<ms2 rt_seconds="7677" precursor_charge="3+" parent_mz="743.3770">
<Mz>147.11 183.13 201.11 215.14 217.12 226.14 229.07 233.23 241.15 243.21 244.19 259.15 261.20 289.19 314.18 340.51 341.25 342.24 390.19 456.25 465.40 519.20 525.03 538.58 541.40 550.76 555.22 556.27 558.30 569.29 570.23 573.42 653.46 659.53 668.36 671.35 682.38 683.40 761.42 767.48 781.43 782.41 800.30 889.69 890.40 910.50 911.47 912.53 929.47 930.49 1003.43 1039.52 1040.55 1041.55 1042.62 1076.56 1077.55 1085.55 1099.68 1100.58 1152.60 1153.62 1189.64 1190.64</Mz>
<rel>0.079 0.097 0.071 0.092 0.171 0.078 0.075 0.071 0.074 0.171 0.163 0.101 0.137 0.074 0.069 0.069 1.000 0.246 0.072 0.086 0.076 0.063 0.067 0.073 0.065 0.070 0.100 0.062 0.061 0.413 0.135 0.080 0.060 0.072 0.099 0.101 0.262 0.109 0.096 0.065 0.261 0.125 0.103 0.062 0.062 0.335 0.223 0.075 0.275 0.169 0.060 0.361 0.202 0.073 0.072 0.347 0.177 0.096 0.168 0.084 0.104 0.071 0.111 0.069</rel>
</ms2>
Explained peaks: 147.11 [y1+ +K], 244.19 [y2+ +P], 341.25 [y3+ +P], 569.29 [y4+ +C[+125.0477]], 682.38 [y5+ +L], 781.43 [y6+ +V], 910.50 [y7+ +E], 1039.52 [y8+ +E], 1152.60 [y9+ +L], 217.12 [b2+ +TD], 558.30 [b5+ +VNK], 671.35 [b6+ +I], 800.30 [b7+ +E], 929.47 [b8+ +E], 465.40 [b8++], 1076.56 [b9+ +F], 1189.64 [b10+ +L], 226.14 [y2-H2O+], 653.46 [b6-H2O+], 570.23 [y4+ isotope], 683.40 [y5+ isotope], 930.49 [b8+ isotope], 1040.55 [y8+ isotope], 1077.55 [b9+ isotope], 1153.62 [y9+ isotope], 1190.64 [b10+ isotope]
Likeliest peptide: TDVNKIEEFLEEVLC[+125.0477]PPK
Confidence: almost certain
Modifications: N-ethylmaleimide on C15
Formula: C100H158N22O33S
Precursor mass error: +0.4 ppm
Bonds covered: 14 of 17
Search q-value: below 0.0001
Observed mass: 2227.109 Da
Order taken from the database: T1-D2, V3-K5

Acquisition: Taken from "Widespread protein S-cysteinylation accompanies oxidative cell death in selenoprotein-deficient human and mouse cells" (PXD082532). Species listed for the study: Homo sapiens and Mus musculus. In situ TCA precipitation, lysis with NEM thiol blocking, acetone re-precipitation, in-gel trypsin digestion; C18 nanoLC 130-min gradient, Orbitrap Fusion Lumos with FAIMS (-40/-55/-70 V), DDA with HCD and ion-trap MS2. Experimental condition: extract: in-gel tryptic digest. Proteins were proteolysed with trypsin. The spectra come from Orbitrap Fusion Lumos, and fragmentation was by HCD. The fragment scans are low resolution (about ±0.5 m/z).